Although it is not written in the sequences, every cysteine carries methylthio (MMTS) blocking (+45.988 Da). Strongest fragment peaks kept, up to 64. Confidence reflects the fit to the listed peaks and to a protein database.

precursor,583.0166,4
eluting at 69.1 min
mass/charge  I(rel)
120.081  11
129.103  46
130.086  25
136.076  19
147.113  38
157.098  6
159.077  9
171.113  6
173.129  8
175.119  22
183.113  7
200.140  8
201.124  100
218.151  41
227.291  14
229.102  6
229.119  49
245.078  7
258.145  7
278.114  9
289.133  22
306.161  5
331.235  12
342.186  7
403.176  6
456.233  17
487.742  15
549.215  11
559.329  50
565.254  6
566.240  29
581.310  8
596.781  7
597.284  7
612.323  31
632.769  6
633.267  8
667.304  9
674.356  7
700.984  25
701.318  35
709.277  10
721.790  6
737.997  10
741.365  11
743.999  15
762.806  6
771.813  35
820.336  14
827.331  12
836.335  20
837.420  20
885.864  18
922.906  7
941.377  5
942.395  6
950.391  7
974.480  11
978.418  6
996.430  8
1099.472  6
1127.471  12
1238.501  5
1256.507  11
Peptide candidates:
1. VETGVEQGDTVSMHYDPMIAK + a sodium ion in place of a proton (+21.982 Da) (site open) (confidence 0.90)
Ions assigned:
147.113	y1
218.151	y2
331.235	y3
559.329	y5
674.356	y6
837.420	y7
974.480	y8
487.742	y8++
596.781	y10++
667.304	y18+++
700.984	y19+++
743.999	y20+++
229.119	b2
885.864	b16++
129.103	y1-H2O
130.086	y1-NH3
200.140	y2-H2O
597.284	b6-H2O
201.124	a2
157.098	internal GV
159.077	internal TG
229.102	internal PM
258.145	internal TGV
342.186	internal PMI
136.076	imm. Y
701.318	y19+++ isotope

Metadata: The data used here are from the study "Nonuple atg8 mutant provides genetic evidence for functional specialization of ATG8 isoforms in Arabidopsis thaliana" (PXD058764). The sample analysed here came from Arabidopsis thaliana. Sample details: strain: Col-0; material: seedlings, 7-day-old; extract: streptavidin pull-down of biotinylated proteins, on-bead trypsin digest. Protease: trypsin. Instrument: Orbitrap Exploris 480; fragmentation: HCD.